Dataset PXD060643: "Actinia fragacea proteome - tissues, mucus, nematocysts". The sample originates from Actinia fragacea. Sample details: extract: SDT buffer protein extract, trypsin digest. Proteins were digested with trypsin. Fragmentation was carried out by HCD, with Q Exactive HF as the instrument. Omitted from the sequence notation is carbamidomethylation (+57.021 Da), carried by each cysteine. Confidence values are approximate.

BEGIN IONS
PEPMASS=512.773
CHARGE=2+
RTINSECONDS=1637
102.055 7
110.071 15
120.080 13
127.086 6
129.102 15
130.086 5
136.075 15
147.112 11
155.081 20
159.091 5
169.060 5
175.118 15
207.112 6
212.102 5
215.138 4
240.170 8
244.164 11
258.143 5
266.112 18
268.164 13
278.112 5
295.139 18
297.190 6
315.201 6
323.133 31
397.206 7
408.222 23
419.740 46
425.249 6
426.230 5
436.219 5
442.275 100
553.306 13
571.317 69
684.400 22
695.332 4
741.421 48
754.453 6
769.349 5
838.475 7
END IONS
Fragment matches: y1 +R at 175.118; y4 +PGI at 442.275; y5 +E at 571.317; y6 +I at 684.400; y7 +G at 741.421; y8 +P at 838.475; y8++ at 419.740; y4-NH3 at 425.249; y5-H2O at 553.306; b2-H2O at 169.060; b3-H2O at 266.112; b4-H2O at 323.133; b5-H2O at 436.219; a1 at 102.055; internal GP-CO at 127.086; internal GP at 155.081; internal GPG at 212.102; internal PGI at 268.164; internal PGIE at 397.206
Suggested sequence: EGPGIEPGIR (0.99)
Molecular formula: C44H73N13O15
Calculated mass: 1023.5349 Da
Intensity explained: 70%
Backbone bonds with an ion: 6 of 9
From protein: Filamin-A-like (LOC116305872, A0A6P8IWE9)
Protein positions: 848-857
Observed mass: 1023.531 Da